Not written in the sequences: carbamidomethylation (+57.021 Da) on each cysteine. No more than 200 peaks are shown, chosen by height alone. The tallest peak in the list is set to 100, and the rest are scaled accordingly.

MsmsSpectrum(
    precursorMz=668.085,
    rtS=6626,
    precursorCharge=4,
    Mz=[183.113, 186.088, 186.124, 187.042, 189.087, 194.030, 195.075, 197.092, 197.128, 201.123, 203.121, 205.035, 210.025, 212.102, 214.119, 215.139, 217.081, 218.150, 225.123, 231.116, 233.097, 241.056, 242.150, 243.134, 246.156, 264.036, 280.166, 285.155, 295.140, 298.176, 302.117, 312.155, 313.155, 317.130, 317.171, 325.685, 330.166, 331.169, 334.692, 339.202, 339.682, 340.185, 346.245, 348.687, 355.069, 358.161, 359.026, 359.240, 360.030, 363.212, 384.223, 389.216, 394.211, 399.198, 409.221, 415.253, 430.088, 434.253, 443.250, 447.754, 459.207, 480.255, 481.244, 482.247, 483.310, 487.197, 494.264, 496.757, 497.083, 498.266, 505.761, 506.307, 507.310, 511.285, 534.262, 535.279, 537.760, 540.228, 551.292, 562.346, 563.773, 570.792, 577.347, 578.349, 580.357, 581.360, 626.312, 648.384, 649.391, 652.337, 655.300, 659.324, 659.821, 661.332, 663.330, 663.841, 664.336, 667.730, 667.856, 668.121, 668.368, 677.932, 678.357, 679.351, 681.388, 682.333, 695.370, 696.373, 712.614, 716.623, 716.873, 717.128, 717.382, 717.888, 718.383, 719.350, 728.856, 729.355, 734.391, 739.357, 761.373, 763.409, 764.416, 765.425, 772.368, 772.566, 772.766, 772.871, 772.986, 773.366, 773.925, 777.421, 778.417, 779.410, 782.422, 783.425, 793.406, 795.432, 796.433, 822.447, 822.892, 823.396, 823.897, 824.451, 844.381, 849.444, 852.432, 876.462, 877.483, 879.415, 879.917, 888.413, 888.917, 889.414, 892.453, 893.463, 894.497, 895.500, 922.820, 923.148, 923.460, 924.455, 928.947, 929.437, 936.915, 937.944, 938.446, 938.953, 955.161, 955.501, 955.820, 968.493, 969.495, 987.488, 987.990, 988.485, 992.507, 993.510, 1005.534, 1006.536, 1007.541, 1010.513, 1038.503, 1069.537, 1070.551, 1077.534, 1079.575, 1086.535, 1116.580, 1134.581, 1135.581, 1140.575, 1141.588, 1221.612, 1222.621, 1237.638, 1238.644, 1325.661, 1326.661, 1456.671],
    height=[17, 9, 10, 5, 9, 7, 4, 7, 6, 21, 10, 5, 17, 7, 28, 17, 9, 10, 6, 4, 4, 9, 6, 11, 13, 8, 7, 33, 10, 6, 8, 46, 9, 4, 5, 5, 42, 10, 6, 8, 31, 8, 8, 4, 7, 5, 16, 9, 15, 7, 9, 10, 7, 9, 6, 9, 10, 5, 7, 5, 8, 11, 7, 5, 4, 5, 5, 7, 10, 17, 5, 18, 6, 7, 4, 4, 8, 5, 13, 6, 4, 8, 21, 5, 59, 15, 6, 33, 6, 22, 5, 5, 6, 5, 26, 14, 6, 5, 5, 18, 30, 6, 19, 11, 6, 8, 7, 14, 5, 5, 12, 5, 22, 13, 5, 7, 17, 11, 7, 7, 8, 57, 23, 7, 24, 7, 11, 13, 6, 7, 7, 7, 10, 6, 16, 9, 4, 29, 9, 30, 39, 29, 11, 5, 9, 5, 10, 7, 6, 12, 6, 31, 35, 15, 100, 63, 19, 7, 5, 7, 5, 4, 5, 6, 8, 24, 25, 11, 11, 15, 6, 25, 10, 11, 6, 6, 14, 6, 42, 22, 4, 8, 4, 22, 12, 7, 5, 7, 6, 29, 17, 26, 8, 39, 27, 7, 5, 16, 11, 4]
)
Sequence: VNAVNPTVVMTSMGQATWSDPHKAK (0.99)
PTMs: none
Chemical formula: C115H185N33O36S2
Theoretical neutral mass: 2668.3101 Da
Matched intensity: 42%
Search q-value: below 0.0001
Protein match: L-xylulose reductase (DCXR, Q7Z4W1)
Protein positions: 174-198
Precursor neutral mass: 2668.311 Da
Stretches of unproven order: V1-N2, P6-T7, G14-Q15, S19-D20, A24-K25
Peak identities:
m/z 580.36: y(5)
m/z 822.89: y(15)++
m/z 888.92: y(16)++ 13C
m/z 285.16: b(3)
m/z 888.41: y(16)++
m/z 339.68: y(6)-NH3++
m/z 668.37: a(7)
m/z 795.43: b(8)
m/z 823.40: y(15)++ 13C
m/z 214.12: b(2)
m/z 1140.58: y(10)
m/z 663.33: y(12)++
m/z 938.45: y(17)++ 13C
m/z 968.49: y(8)
m/z 937.94: y(17)++
m/z 772.37: y(14)++
m/z 1069.54: y(9)
m/z 201.12: y(2)-NH3
m/z 894.50: b(9)
m/z 678.36: b(7)-H2O
m/z 498.27: b(5)
m/z 728.86: y(13)++
m/z 1325.66: y(12)
m/z 782.42: y(7)
m/z 581.36: y(5) 13C
m/z 889.41: y(16)++ 13C2
m/z 696.37: b(7)
m/z 772.87: y(14)++ 13C
m/z 879.42: y(16)-H2O++
m/z 1326.66: y(12) 13C
m/z 679.35: b(7)-NH3
m/z 480.26: b(5)-H2O
m/z 823.90: y(15)++ 13C2
m/z 987.49: y(18)++
m/z 729.36: y(13)++ 13C
m/z 938.95: y(17)++ 13C2
m/z 778.42: b(8)-NH3
m/z 969.50: y(8) 13C
m/z 218.15: y(2)
m/z 186.12: a(2)
m/z 203.12: VM-CO internal
m/z 186.09: NA internal
m/z 189.09: TS internal
m/z 384.22: b(4)
m/z 399.20: NAVN internal
m/z 783.43: y(7) 13C
m/z 796.43: b(8) 13C
m/z 340.19: y(6)-NH3++ 13C
m/z 346.25: y(3)
m/z 570.79: y(10)++
m/z 1141.59: y(10) 13C
m/z 280.17: PTV-H2O internal
m/z 481.24: b(5)-NH3
m/z 363.21: PHK internal
m/z 1077.53: y(20)-H2O++
m/z 197.09: b(2)-NH3
m/z 777.42: b(8)-H2O
m/z 212.10: NP internal
m/z 1086.54: y(20)++
m/z 895.50: b(9) 13C
m/z 298.18: PTV internal
m/z 987.99: y(18)++ 13C
m/z 929.44: y(17)-NH3++
m/z 626.31: y(11)-NH3++
m/z 877.48: b(9)-NH3
m/z 988.49: y(18)++ 13C2
m/z 879.92: y(16)-H2O++ 13C
m/z 434.25: PHKA internal
m/z 928.95: y(17)-H2O++
m/z 482.25: b(5)-NH3 13C
m/z 317.13: MGQ internal
m/z 233.10: MT internal
m/z 483.31: y(4)
m/z 231.12: VM internal
m/z 535.28: y(9)++

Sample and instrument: Organisms in this study: Homo sapiens and Mus musculus. Digestion: trypsin. Acquired on Q Exactive.